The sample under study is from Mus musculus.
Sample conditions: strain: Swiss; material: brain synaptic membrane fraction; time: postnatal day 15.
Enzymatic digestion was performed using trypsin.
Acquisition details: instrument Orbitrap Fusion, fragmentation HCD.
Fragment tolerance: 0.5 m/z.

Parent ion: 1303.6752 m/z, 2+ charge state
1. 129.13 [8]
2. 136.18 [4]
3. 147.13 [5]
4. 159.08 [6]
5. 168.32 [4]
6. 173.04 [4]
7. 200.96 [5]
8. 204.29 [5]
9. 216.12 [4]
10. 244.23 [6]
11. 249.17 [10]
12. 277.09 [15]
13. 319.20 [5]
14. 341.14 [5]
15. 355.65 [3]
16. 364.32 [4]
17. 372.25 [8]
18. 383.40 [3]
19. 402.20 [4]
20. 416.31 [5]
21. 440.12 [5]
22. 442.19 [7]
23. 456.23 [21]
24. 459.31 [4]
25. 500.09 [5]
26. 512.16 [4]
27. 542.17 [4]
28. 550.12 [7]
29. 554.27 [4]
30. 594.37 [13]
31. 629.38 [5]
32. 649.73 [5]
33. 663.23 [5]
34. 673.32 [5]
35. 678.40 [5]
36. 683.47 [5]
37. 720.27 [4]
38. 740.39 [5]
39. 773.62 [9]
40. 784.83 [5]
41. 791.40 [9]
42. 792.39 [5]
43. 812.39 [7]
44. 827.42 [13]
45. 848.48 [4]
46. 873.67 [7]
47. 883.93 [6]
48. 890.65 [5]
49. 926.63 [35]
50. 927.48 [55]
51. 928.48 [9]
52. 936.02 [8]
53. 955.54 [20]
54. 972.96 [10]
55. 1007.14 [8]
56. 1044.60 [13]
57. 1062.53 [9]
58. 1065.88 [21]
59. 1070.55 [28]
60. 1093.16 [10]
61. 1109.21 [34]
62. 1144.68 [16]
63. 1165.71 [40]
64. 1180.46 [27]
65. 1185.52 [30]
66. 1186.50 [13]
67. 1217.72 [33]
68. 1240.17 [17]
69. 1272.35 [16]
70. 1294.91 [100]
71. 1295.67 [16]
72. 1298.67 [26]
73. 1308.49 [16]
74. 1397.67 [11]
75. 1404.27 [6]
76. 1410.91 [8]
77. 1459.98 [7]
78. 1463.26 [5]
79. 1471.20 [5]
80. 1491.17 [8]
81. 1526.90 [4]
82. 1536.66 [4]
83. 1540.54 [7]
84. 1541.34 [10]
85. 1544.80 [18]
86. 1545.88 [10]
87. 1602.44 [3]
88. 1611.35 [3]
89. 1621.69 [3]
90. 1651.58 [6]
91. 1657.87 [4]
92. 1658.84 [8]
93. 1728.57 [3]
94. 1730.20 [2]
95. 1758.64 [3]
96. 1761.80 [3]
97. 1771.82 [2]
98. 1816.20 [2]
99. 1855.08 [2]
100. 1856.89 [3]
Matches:
- YILSGEGAGTIFVIDDKSGNIHATK | very strong, 99%
Modified residues: none | Intensity explained: 51%
Fragment assignments: 129.13 [y1-18], 147.13 [y1], 249.17 [a2], 277.09 [b2], 319.20 [y3], 372.25 [b3-18], 456.23 [y4], 459.31 [b4-18], 663.23 [b6], 683.47 [y6], 720.27 [b7], 740.39 [y7], 791.40 [b8], 792.39 [b8 M+1], 827.42 [y8], 848.48 [b9], 955.54 [y9], 972.96 [y19^2+], 1044.60 [b11-18], 1062.53 [b11], 1065.88 [y21^2+], 1070.55 [y10], 1109.21 [y22^2+], 1144.68 [b22^2+], 1165.71 [y23^2+], 1185.52 [y11], 1186.50 [y11 M+1], 1294.91 [precursor-18^2+], 1298.67 [y12], 1397.67 [y13], 1526.90 [y14-18], 1536.66 [b15], 1544.80 [y14], 1545.88 [y14 M+1], 1657.87 [y15], 1761.80 [b17-18]